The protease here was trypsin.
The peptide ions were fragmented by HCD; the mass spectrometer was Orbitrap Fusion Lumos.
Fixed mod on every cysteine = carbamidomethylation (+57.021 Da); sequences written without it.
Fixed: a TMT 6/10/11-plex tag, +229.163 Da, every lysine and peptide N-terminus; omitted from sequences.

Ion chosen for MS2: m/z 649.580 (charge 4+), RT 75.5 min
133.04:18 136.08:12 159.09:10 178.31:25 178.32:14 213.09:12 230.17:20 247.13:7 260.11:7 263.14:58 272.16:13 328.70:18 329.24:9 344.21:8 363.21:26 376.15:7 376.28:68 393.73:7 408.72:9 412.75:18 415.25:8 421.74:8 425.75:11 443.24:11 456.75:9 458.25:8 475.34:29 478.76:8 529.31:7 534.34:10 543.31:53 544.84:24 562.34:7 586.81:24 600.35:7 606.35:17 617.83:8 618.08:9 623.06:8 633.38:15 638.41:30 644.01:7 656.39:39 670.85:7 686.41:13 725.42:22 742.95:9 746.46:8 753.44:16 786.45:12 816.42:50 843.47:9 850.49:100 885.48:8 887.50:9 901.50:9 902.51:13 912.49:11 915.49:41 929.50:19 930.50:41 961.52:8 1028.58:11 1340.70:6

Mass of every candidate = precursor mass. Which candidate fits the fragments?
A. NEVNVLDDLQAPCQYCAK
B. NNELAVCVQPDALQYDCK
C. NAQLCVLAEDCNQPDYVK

NAQLCVLAEDCNQPDYVK (C).

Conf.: firm
Peaks accounted for:
850.49	y5
376.28	y1
263.14	int. YV
543.31	b3
816.42	b5
915.49	b6
656.39	b4
638.41	y3
475.34	y2
230.17	whole tag
133.04	C(cam) immonium
753.44	y4
136.08	Y immonium
213.09	int. PD
425.75	y5++
1028.58	b7
887.50	a6
415.25	b2
344.21	b1
961.52	y6-NH3
260.11	int. CV
376.15	int. PDY